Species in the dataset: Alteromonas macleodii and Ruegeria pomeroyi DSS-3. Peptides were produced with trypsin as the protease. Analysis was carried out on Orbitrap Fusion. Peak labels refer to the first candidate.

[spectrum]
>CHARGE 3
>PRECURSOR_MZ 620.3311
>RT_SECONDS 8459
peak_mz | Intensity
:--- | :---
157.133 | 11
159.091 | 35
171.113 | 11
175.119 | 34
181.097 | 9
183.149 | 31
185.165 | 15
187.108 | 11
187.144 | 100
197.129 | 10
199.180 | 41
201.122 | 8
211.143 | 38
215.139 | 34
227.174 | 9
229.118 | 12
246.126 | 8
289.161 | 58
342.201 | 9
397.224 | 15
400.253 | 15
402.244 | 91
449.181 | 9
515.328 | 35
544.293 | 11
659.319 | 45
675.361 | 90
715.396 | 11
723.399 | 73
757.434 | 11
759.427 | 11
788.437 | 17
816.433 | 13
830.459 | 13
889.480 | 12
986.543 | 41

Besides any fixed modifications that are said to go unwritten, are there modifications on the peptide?
Yes. To be listed: carbamidomethylation on C11.

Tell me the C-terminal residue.
R, that is, arginine.

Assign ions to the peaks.
* 175.119 = y1 +R
* 289.161 = y3 +GG
* 402.244 = y4 +I
* 515.328 = y5 +L
* 675.361 = y6 +C[Carbamidomethyl]
* 788.437 = y7 +L
* 889.480 = y8 +T
* 986.543 = y9 +P
* 215.139 = b2 +TL
* 197.129 = b2-H2O
* 187.144 = a2
* 171.113 = internal IG
* 183.149 = internal LP-CO
* 199.180 = internal LI-CO
* 211.143 = internal LP
* 227.174 = internal LI
* 397.224 = internal PLW
* 449.181 = internal WFD
* 544.293 = internal PLWF
* 659.319 = internal PLWFD
* 159.091 = W immonium

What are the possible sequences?
#1 TLPLWFDPTLC[Carbamidomethyl]LIGGR [0.99]

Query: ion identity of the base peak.
The ion a2 accounts for m/z 187.144: the first 2 residues (TL), charge 1+, minus CO.

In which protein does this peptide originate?
Aldehyde dehydrogenase family protein (SPO0097, Q5LWQ0, Ruegeria pomeroyi), residues 2 to 17.

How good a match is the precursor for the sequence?
Theoretical m/z = 620.3343, thus error = -5.2 ppm.